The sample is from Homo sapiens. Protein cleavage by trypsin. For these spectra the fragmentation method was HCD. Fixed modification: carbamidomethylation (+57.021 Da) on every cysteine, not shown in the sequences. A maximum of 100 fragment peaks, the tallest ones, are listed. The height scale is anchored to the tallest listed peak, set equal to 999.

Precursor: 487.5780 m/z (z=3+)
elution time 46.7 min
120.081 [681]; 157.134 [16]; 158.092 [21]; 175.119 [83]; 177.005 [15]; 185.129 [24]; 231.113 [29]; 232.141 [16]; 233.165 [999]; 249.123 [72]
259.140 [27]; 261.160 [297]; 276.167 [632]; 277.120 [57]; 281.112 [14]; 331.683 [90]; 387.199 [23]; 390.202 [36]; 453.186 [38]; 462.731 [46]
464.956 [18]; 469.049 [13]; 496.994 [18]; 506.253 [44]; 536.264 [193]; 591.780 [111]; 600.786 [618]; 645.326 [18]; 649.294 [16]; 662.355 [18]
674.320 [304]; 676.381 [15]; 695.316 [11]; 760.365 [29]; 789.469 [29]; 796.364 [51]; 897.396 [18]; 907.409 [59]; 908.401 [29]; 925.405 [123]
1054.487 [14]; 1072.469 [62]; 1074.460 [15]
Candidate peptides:
1. LFEFFDRTETR (0.99)
Mods: none; Precursor error: +1.8 ppm; Cleavages seen: 8 of 10; Protein match: Cyclic nucleotide-gated channel alpha-3 (CNGA3, Q16281); Order not fixed by the main ion series: F5-D6, T8-E9
Assigned peaks:
m/z 175.119: y1
m/z 276.167: y2
m/z 506.253: y4
m/z 662.355: y5
m/z 331.683: y5^2
m/z 462.731: y7^2
m/z 536.264: y8^2
m/z 600.786: y9^2
m/z 674.320: y10^2
m/z 261.160: b2
m/z 390.202: b3
m/z 158.092: y1-NH3
m/z 259.140: y2-NH3
m/z 387.199: y3-H2O
m/z 645.326: y5-NH3
m/z 760.365: y6-NH3
m/z 1054.487: y8-NH3
m/z 591.780: y9-H2O^2
m/z 233.165: a2
m/z 249.123: FE-CO internal
m/z 277.120: FE internal
m/z 120.081: F immonium